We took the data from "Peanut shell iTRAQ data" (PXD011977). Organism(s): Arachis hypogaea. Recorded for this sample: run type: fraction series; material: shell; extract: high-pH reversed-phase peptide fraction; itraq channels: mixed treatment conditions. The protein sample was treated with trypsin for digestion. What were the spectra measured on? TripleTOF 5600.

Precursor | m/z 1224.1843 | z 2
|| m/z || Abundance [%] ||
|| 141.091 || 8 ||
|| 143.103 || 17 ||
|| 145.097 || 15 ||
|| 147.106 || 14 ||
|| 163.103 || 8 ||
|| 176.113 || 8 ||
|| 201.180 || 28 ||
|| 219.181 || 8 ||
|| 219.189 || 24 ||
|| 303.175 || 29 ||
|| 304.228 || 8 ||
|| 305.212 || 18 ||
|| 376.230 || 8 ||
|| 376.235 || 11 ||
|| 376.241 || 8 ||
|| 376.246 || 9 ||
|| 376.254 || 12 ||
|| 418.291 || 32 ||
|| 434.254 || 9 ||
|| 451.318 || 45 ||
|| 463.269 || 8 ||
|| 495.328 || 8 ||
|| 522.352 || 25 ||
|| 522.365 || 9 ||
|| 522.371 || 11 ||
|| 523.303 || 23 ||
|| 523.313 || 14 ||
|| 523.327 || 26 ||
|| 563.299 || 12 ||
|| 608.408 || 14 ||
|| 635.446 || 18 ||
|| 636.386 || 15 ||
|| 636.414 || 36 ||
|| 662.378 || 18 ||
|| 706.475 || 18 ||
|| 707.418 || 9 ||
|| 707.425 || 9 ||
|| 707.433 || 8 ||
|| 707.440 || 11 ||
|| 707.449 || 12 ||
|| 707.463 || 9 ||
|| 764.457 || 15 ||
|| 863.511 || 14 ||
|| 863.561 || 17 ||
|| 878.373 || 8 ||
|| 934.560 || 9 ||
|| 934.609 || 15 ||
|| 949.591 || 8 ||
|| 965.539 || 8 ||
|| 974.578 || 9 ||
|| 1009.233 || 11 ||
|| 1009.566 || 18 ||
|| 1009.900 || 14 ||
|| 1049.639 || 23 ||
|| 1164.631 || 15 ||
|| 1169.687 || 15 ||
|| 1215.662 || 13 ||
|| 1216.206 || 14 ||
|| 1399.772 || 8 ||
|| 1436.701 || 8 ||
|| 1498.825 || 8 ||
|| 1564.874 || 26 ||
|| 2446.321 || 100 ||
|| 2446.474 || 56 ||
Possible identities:
1) (itraq8)-AFIAGVADDNGYGWAIAK(itraq8) (very strong, 99%)
Theoretical neutral mass: 2446.3106 Da
Error: +17.7 ppm
Intensity explained: 26%
Backbone bonds with an ion: 12 of 17
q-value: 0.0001
Observed mass: 2446.354 Da
Stretches of unproven order: V6-A7, N10-Y12, G13-W14
Peak annotations:
- 305.212: whole tag
- 376.246: b1
- 451.318: y1
- 495.328: a2
- 522.352: y2
- 523.313: b2
- 608.408: a3
- 635.446: y3
- 636.414: b3
- 706.475: y4
- 707.440: b4
- 764.457: b5
- 934.560: b7
- 949.591: y6
- 1164.631: b9
- 1215.662: precursor-NH3++